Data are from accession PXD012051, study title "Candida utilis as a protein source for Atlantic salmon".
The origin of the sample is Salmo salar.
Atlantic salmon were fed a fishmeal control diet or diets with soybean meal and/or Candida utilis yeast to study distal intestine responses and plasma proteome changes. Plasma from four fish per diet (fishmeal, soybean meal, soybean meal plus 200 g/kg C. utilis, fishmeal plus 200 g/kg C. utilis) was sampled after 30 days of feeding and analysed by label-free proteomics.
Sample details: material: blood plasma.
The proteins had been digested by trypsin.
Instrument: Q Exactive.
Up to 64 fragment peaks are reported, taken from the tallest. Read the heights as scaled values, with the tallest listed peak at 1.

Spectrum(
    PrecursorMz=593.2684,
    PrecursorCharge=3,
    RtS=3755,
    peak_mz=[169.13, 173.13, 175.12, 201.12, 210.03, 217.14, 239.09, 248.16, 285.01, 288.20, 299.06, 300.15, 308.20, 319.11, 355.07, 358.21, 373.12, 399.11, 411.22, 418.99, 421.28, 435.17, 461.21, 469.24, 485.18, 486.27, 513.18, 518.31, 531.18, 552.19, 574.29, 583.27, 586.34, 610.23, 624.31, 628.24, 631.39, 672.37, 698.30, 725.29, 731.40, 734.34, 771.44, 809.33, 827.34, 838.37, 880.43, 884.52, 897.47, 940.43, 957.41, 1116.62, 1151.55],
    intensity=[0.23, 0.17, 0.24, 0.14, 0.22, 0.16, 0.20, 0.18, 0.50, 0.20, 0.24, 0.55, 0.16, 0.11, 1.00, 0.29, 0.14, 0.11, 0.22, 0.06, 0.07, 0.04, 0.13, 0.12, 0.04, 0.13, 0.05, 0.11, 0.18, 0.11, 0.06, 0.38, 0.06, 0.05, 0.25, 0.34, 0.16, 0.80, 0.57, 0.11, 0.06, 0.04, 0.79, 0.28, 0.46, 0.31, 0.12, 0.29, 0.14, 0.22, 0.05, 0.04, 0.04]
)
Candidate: ASC(+57.02)PDPPIIEN(+0.98)GDYTK [confident, 99%]
Elemental formula: C76H116N18O29S
Calculated mass: 1776.7876 Da
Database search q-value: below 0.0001
Source protein: Complement factor H (LOC106595673, A0ABM3CBC1)
Location: 695-710
Protein's organism: Salmo salar
Neutral mass: 1776.783 Da
Interpreted peaks: y2 = 248.16, y3 = 411.22, y5 = 583.27, y6 = 698.30, y7 = 827.34, y8 = 940.43, y11++ = 624.31, b3 = 319.11, b5 = 531.18, b6 = 628.24, b7 = 725.29, b8 = 838.37, y7-H2O = 809.33, b5-H2O = 513.18, b6-H2O = 610.23, internal PPI = 308.20, internal C(+57.02)PD = 373.12, internal PPII = 421.28